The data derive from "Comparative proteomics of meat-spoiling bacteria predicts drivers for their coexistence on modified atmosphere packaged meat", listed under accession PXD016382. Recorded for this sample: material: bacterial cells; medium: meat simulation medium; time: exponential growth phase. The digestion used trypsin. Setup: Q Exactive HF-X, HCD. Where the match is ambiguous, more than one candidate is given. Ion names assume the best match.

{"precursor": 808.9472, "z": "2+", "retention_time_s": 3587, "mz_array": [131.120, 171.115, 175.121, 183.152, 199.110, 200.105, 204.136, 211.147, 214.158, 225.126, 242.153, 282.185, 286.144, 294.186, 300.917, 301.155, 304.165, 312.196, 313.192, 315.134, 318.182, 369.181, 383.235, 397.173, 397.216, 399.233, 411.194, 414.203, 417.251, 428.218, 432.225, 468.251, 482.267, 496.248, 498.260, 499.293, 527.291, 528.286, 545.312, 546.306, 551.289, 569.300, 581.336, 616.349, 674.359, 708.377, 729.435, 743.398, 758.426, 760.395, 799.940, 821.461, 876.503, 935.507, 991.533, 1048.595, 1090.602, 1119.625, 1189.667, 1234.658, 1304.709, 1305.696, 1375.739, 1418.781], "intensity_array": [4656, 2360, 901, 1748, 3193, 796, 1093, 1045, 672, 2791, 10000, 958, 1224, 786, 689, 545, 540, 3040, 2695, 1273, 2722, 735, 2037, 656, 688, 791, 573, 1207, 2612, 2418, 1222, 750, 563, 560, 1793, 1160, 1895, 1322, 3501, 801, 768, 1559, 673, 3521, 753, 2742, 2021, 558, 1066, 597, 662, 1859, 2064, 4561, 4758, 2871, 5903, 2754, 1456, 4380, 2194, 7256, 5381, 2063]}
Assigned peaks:
- int. QA, 200.105
- y2, 204.136
- a2, 214.158
- b2-NH3, 225.126
- b2, 242.153
- int. ADV, 286.144
- y3-NH3, 301.155
- b3, 313.192
- int. QAD, 315.134
- y3, 318.182
- b4-NH3, 411.194
- int. QADV, 414.203
- y4, 417.251
- b4, 428.218
- a5, 499.293
- b5, 527.291
- y5-NH3, 528.286
- y5, 545.312
- y6, 616.349
- y7, 729.435
- y14-H2O^2, 743.398
- parent-H2O^2, 799.940
- y8, 876.503
- y9, 991.533
- y10, 1090.602
- y11, 1189.667
- y12, 1304.709
- y13, 1375.739
Hits:
- LQADVVDFLAQVNGK (confidence 0.99)
Modified residues: none | Molecular formula: C72H117N19O23 | Error: +14.1 ppm | Matched intensity: 51% | Backbone bonds with an ion: 12 of 14 | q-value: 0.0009 | Neutral mass: 1615.880 Da | Order taken from the database: L1-Q2, G14-K15